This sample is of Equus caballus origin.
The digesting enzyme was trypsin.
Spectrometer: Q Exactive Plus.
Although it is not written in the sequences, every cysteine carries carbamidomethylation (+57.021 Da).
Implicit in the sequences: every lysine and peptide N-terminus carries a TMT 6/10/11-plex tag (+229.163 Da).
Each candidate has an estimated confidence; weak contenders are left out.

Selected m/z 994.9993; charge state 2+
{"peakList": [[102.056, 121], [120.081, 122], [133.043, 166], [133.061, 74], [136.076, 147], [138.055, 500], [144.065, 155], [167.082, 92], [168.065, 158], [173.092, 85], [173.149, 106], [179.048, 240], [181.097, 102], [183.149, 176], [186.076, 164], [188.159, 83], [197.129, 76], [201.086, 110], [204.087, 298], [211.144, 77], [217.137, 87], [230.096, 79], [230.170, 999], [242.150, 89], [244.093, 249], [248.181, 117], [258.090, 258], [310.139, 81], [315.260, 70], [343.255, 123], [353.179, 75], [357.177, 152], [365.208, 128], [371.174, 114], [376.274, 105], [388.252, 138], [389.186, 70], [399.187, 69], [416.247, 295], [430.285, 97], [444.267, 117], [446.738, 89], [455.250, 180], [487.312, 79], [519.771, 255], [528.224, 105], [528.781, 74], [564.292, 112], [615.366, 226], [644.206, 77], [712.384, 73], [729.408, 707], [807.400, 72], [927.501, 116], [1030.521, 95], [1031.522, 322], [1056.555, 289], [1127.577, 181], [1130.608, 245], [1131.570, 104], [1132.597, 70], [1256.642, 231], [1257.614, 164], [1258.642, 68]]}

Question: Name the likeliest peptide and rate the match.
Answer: SLGQNPTEAELQDMIN (probable)

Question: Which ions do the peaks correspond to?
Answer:
imm. E	102.056
y1+	133.061
whole tag	230.170
b2+	430.285
b3+	487.312
b4+	615.366
b5-NH3+	712.384
b5+	729.408
b7+	927.501
b8+	1056.555
b9+	1127.577
b10+	1256.642